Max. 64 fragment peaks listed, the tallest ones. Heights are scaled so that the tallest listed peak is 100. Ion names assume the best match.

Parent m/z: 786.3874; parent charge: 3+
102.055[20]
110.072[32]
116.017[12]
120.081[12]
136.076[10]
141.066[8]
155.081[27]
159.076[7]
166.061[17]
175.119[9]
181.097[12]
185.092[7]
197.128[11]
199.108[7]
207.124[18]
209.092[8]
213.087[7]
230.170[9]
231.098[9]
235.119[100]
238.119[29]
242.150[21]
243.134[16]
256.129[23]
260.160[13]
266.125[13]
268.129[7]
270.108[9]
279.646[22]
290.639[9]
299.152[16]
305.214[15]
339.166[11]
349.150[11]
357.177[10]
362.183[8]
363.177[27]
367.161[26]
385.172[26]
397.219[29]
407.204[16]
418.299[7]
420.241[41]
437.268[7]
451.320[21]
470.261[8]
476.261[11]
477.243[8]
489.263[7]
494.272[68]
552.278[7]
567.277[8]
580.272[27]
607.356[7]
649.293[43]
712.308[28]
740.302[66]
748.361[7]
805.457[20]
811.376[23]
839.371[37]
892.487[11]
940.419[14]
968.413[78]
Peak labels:
260.16	y2 +QL
397.22	y3 +H
494.27	y4 +P
607.36	y5 +L
805.46	y7 +PT
892.49	y8 +S
420.24	b1 +[TMTpro]-D
580.27	b2 +C[Carbamidomethyl]
740.30	b3 +C[Carbamidomethyl]
839.37	b4 +V
968.41	b5 +E
242.15	y2-H2O
243.13	y2-NH3
476.26	y4-H2O
477.24	y4-NH3
552.28	a2
712.31	a3
811.38	a4
940.42	a5
238.12	internal PGT-H2O
256.13	internal PGT
363.18	internal PHQ
385.17	internal EPGT
102.06	E immonium
110.07	H immonium
305.21	intact tag
ID: [TMTpro]-DC[Carbamidomethyl]C[Carbamidomethyl]VEPGTELSPTLPHQL
Reliability: 99%
Monoisotopic mass: 2356.1364 Da | Precursor mass error: +1.7 ppm | Backbone bonds with an ion: 11 of 17 | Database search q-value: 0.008 | Protein: Calcium/calmodulin-dependent protein kinase type 1 (CAMK1, Q14012) | Position in protein: 353-370 | Species: Homo sapiens

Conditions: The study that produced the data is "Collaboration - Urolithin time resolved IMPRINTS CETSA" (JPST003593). The sample material stems from Homo sapiens. The sample: strain: HEK293; material: cells; fraction: 2. Protease: trypsin. Acquisition details: instrument Q Exactive, fragmentation HCD.